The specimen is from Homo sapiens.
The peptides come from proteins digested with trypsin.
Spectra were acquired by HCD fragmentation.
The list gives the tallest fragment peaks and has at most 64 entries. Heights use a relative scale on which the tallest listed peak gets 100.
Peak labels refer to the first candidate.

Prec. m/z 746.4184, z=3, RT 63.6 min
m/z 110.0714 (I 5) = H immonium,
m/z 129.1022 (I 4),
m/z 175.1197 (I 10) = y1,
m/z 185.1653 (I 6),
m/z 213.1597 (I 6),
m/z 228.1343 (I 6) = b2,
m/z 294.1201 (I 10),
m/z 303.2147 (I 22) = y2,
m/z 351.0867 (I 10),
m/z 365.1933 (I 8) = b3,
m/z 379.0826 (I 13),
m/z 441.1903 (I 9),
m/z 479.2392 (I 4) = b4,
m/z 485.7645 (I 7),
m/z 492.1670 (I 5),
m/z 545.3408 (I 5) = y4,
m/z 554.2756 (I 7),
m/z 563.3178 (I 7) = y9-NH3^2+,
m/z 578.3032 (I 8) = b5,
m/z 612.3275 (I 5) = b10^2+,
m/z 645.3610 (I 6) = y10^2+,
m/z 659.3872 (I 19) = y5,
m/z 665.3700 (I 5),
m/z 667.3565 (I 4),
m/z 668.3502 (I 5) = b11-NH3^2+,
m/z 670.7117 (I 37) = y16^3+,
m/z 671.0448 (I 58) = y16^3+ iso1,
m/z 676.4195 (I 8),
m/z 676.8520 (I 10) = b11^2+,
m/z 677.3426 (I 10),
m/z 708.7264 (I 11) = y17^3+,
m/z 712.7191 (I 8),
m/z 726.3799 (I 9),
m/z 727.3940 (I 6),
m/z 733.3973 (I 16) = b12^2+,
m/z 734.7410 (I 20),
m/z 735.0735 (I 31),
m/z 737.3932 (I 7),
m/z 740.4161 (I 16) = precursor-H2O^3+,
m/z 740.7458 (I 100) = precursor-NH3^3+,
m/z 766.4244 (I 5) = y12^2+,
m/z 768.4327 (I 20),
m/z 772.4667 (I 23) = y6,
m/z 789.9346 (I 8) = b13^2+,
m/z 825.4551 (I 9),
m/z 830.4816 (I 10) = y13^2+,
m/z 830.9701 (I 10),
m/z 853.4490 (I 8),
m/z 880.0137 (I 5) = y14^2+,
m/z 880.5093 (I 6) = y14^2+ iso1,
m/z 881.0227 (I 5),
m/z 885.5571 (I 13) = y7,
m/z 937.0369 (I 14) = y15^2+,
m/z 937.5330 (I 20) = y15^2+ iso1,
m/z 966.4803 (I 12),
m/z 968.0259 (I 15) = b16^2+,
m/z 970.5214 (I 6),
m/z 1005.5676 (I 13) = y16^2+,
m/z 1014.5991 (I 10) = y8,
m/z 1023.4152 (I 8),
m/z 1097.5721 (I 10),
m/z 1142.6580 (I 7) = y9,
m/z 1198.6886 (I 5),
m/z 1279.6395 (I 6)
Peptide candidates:
1. LNHNVKELFQELLNLEKR | very strong, 99%
Mods: none
Formula: C100H165N29O29
Calculated mass: 2236.2328 Da
Precursor error: +0.3 ppm
Share of listed intensity explained: 64%
Bond coverage: 15 of 17
Order taken from the database: E7-L8, L15-E16